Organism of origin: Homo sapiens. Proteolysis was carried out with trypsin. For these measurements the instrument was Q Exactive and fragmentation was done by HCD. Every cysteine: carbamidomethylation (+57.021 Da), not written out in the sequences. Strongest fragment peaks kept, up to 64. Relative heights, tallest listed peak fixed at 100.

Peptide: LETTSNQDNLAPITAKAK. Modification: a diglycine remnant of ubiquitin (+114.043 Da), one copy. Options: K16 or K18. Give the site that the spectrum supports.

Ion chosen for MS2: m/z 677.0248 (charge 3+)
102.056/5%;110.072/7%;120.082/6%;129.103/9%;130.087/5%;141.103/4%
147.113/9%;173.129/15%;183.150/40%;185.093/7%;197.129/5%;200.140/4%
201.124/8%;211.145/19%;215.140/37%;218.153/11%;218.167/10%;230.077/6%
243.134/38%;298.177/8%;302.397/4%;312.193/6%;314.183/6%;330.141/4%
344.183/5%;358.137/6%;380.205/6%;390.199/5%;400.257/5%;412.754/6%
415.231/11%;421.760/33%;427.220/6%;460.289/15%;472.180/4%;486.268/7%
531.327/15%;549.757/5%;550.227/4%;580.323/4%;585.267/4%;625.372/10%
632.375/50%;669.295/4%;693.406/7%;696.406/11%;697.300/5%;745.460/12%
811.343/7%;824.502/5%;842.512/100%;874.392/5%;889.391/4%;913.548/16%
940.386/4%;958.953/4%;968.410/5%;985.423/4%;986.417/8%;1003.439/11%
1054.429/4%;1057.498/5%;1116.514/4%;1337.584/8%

The assignment to K16 agrees with y1 at 147.113 and y2 at 218.153, while the assignment to K18 does not. The site is K16, that is, LETTSNQDNLAPITAK(+114.04)AK.

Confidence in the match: firm, 99%
Labelled peaks: 102.056 [immonium E], 129.103 [y1-H2O], 130.087 [y1-NH3], 147.113 [y1], 183.150 [internal-PI-CO], 200.140 [y2-H2O], 201.124 [y2-NH3], 211.145 [internal-PI], 215.140 [a2], 218.153 [y2], 230.077 [internal-DN], 243.134 [b2], 312.193 [internal-PIT], 314.183 [internal-AK(+114.04)], 330.141 [internal-SNQ], 344.183 [b3], 358.137 [internal-NQD], 412.754 [y7-H2O^2], 415.231 [internal-TAK(+114.04)], 421.760 [y7^2], 427.220 [b4-H2O], 460.289 [y3], 472.180 [internal-NQDN], 486.268 [internal-TAK(+114.04)A], 531.327 [y4], 625.372 [internal-PITAK(+114.04)], 632.375 [y5], 696.406 [internal-PITAK(+114.04)A], 745.460 [y6], 824.502 [y7-H2O], 842.512 [y7], 889.391 [b8], 913.548 [y8], 985.423 [b9-H2O], 986.417 [b9-NH3], 1003.439 [b9], 1116.514 [b10]